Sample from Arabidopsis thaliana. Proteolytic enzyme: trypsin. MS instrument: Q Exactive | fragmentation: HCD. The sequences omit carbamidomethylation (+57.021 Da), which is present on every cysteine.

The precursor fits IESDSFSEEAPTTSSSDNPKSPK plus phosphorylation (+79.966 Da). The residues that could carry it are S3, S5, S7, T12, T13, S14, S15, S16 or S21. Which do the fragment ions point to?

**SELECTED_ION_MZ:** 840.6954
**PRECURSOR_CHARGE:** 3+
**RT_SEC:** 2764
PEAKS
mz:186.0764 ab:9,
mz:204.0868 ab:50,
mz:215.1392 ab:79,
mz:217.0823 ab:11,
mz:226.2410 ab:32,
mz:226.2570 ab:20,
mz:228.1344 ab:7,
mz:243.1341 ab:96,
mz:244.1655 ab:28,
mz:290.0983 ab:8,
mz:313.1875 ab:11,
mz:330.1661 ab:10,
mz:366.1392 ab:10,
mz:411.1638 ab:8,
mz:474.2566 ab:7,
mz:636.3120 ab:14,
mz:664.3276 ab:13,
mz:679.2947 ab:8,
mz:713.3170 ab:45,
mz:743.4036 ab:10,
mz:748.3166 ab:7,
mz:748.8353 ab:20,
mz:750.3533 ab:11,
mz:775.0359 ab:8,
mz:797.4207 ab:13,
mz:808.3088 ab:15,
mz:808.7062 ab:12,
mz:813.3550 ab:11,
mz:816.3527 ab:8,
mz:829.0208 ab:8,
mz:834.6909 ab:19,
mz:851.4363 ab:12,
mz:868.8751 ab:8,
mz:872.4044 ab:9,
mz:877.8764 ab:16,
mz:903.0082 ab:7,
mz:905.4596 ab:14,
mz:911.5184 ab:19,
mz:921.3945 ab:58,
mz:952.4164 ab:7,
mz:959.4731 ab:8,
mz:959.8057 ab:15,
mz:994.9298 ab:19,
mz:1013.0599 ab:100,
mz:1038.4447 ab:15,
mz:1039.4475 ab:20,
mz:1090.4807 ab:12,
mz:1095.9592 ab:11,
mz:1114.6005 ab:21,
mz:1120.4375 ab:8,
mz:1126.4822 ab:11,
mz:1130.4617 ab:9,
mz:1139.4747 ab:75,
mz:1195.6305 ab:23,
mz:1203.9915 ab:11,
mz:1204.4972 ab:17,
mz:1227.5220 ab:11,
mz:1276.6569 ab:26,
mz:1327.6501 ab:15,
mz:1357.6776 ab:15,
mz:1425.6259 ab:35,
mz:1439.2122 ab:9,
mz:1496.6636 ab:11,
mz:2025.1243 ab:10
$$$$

Looking at y_3 at 411.1638, y_5 at 636.3120 and y_6 at 750.3533, the match is with S21, not with S16. Looking at y_3 at 411.1638, y_5 at 636.3120 and y_6 at 750.3533, the match is with S21, not with S15. The fragment evidence, y_5 at 636.3120, y_6 at 750.3533 and y_9 at 1039.4475, agrees with S21 but not with S14. IESDSFSEEAPTTSSSDNPKS[Phospho]PK, with S21 as the site.

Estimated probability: 0.99
Identified fragments: 215.1392: a_2 | 217.0823: internal-ES | 243.1341: b_2 | 244.1655: y_2 | 290.0983: internal-SDS | 313.1875: y_3-H3PO4 | 330.1661: b_3 | 411.1638: y_3 | 636.3120: y_5 | 664.3276: y_13-H3PO4 2+ | 679.2947: b_6 | 713.3170: y_13 2+ | 748.3166: b_7-H2O | 748.8353: y_14 2+ | 750.3533: y_6 | 813.3550: y_15 2+ | 834.6909: p-H2O 3+ | 868.8751: y_16-H2O 2+ | 872.4044: y_17-H3PO4 2+ | 877.8764: y_16 2+ | 921.3945: y_17 2+ | 952.4164: y_8 | 994.9298: y_18 2+ | 1038.4447: y_19 2+ | 1039.4475: y_9 | 1090.4807: y_21-H3PO4 2+ | 1095.9592: y_20 2+ | 1126.4822: y_10 | 1139.4747: y_21 2+ | 1203.9915: y_22 2+ | 1204.4972: y_22 2+ 13C | 1227.5220: y_11 | 1327.6501: y_13-H3PO4 | 1425.6259: y_13 | 1496.6636: y_14